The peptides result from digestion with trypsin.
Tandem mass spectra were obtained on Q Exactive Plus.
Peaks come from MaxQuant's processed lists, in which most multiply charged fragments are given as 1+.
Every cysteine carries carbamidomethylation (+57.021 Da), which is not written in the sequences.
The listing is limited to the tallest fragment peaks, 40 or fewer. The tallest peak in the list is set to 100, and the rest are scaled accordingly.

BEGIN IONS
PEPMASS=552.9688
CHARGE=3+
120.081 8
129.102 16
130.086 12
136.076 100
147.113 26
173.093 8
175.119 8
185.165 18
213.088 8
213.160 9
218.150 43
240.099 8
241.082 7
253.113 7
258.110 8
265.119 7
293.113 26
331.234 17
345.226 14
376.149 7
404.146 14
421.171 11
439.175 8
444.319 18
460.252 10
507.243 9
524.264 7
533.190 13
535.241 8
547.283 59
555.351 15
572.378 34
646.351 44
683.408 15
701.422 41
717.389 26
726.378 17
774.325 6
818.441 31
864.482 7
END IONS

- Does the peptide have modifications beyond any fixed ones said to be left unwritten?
  No reportable modification.

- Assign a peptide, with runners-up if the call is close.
  VIGQQEAITAVSDAVR - 0.99

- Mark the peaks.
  [(175.119, "y1+"), (345.226, "y3+"), (460.252, "y4+"), (547.283, "y5+"), (646.351, "y6+"), (717.389, "y7+"), (818.441, "y8+"), (213.160, "b2+"), (726.378, "b7+"), (185.165, "a2+")]

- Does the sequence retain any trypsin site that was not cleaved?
  Missed cleavages: none.

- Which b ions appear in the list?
  b2 and b7.

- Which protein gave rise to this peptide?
  AAA family protein disaggregase ClpG (clpG, A0A643J3J3), residues 594 to 609; number of other genes with the same peptide: 5.